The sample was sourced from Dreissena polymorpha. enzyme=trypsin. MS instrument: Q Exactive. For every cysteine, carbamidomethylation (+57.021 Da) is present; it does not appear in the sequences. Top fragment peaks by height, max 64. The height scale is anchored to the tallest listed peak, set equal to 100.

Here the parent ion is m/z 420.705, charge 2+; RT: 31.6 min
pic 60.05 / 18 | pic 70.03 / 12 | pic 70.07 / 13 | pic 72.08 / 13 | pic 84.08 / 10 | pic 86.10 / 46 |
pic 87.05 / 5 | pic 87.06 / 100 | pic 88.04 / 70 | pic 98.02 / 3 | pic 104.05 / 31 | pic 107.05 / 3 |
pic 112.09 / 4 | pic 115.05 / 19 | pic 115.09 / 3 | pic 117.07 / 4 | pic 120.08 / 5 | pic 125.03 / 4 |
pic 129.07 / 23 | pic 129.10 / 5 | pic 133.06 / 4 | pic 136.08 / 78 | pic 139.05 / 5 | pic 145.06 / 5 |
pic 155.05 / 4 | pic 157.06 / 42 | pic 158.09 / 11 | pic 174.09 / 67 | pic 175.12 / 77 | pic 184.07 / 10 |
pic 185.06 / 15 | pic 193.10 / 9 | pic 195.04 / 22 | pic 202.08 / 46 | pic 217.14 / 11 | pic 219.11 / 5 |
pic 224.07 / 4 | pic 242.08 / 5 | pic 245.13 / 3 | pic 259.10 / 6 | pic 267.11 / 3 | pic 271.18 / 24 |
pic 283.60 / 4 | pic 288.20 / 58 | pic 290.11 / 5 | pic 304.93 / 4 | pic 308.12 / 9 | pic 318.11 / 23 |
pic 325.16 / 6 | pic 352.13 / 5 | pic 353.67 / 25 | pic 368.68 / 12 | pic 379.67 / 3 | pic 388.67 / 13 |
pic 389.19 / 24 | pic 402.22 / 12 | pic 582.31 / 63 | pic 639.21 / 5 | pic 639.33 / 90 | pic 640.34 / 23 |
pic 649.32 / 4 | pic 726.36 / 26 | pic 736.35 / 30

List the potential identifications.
{"NSGYMLR": 0.95}

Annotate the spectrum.
60.05 → S immonium
86.10 → L/I immonium
87.06 → a(1)
104.05 → M immonium
112.09 → R-NH3 immonium
117.07 → internal SG-CO
136.08 → Y immonium
145.06 → internal SG
158.09 → y(1)-NH3
174.09 → a(2)
175.12 → y(1)
184.07 → b(2)-H2O
185.06 → b(2)-NH3
202.08 → b(2)
217.14 → internal ML-CO
242.08 → b(3)-NH3
245.13 → internal ML
259.10 → b(3)
271.18 → y(2)-NH3
288.20 → y(2)
290.11 → internal SGY-H2O
308.12 → internal SGY
352.13 → internal GYM
402.22 → y(3)-NH3
582.31 → y(4)
639.33 → y(5)
726.36 → y(6)